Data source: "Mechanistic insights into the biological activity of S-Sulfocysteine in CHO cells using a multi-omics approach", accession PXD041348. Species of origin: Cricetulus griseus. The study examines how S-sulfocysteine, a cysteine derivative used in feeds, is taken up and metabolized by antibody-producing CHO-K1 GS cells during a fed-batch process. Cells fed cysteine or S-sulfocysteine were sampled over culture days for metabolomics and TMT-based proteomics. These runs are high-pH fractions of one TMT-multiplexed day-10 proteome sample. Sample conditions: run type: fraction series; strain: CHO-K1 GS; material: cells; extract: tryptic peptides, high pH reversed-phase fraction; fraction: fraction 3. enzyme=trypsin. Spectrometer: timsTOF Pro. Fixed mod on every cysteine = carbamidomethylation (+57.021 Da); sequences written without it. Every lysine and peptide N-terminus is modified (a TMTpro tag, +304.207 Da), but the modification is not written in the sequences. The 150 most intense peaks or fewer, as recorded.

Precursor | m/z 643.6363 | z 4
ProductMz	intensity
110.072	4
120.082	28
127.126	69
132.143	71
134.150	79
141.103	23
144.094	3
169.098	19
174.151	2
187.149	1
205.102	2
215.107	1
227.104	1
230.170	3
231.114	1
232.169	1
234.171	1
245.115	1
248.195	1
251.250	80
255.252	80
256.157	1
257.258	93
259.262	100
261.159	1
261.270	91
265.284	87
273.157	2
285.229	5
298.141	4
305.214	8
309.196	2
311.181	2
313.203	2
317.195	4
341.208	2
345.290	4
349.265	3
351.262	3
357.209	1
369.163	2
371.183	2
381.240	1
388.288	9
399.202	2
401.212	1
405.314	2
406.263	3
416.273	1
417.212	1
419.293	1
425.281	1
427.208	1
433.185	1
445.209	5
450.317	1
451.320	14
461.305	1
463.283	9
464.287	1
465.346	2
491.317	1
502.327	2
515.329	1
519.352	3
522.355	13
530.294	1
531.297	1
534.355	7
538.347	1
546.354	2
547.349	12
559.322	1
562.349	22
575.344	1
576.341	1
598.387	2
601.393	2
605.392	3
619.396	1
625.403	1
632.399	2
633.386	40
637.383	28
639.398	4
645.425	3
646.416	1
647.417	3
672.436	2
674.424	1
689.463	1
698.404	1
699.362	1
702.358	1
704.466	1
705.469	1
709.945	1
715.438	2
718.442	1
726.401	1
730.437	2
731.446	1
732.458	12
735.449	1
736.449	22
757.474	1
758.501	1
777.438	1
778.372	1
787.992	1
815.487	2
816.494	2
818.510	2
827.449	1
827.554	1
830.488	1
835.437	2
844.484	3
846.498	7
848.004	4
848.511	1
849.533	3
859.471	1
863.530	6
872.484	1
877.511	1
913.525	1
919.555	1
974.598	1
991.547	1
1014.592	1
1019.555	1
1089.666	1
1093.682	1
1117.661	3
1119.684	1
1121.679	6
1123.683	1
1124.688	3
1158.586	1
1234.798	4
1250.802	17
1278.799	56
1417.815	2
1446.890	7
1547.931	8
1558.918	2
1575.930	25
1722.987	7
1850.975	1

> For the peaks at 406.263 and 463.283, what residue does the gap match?
The observed gap, 57.020, agrees with the residue mass of glycine (G), 57.021.

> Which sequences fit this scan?
1) TGVAVNKPAEFIVDAK | 99%

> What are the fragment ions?
134.150 reporter ion | 132.143 reporter ion | 127.126 reporter ion | 1278.799 b(7) | 633.386 b(4) | 120.082 imm F | 637.383 y(3) | 1575.930 b(10) | 562.349 b(3) | 736.449 y(4) | 1250.802 a(7) | 451.320 y(1) | 522.355 y(2) | 732.458 b(5) | 463.283 b(2) | 305.214 whole tag | 1547.931 a(10) | 846.498 b(6) | 1722.987 b(11) | 534.355 a(3) | 1446.890 b(9) | 863.530 y(10)^2 | 445.209 internal-PAEF | 298.141 internal-PAE | 605.392 a(4) | 849.533 y(5) | 406.263 b(1) | 601.393 internal-KPA | 1558.918 b(10)-NH3 | 730.437 internal-KPAE | 715.438 b(9)-NH3^2 | 464.287 b(2) isotope | 718.442 y(4)-H2O | 646.416 internal-VNK | 731.446 internal-KPAE isotope

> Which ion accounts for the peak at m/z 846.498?
m/z: 846.498 | Ion: b(6) | Description: the first 6 residues (TGVAVN), charge 1+

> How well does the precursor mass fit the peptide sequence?
Referenced to the computed m/z of 643.6386, the error is -3.6 ppm.